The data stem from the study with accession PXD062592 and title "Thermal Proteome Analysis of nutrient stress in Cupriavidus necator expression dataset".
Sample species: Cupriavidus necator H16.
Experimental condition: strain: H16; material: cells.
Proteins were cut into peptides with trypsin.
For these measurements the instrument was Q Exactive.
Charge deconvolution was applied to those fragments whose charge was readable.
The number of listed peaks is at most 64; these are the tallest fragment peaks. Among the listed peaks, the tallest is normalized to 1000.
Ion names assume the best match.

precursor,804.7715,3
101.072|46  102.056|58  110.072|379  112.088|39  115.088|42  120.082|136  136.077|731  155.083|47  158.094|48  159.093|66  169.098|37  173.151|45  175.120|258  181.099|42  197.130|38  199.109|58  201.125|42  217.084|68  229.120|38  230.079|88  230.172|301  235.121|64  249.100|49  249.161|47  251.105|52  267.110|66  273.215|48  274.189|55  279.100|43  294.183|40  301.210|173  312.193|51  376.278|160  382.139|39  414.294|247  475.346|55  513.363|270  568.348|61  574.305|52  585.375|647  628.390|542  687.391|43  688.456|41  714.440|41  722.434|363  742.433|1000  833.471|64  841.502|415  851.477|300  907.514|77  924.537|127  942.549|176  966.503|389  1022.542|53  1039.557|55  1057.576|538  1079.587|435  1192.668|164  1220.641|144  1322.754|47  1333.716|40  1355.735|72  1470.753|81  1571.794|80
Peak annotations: E immonium = 102.056, H immonium = 110.072, R-NH3 immonium = 112.088, Y immonium = 136.077, y(1)-NH3 = 158.094, y(1) = 175.120, int(PT-H2O) = 181.099, int(PT) = 199.109, int(VT) = 201.125, int(TD) = 217.084, int(LD) = 229.120, int(DN) = 230.079, tag ion = 230.172, int(HP) = 235.121, int(EH-H2O) = 249.100, int(DY-CO) = 251.105, int(EH) = 267.110, a(1) = 273.215, y(2) = 274.189, int(DY) = 279.100, int(PTL-H2O) = 294.183, b(1) = 301.210, int(PTL) = 312.193, int(DEH) = 382.139, b(2) = 414.294, b(3) = 513.363, y(5)-NH3 = 568.348, y(5) = 585.375, b(4) = 628.390, a(5) = 714.440, y(6) = 722.434, b(5) = 742.433, y(7)-H2O = 833.471, b(6) = 841.502, y(7) = 851.477, b(7)-H2O = 924.537, b(7) = 942.549, y(8) = 966.503, b(8)-H2O = 1039.557, b(8) = 1057.576, y(9) = 1079.587, y(10) = 1192.668, b(9) = 1220.641, b(10) = 1333.716, y(11) = 1355.735, y(12) = 1470.753
Top candidate: [+229.1629]-ALVDNVTDYLLDEHPTLVR [99%]
Molecular formula: C105[13C]4H175N26[15N]O34
Intensity explained: 89%
Backbone bonds with an ion: 16 of 18
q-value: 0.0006
Neutral mass: 2411.293 Da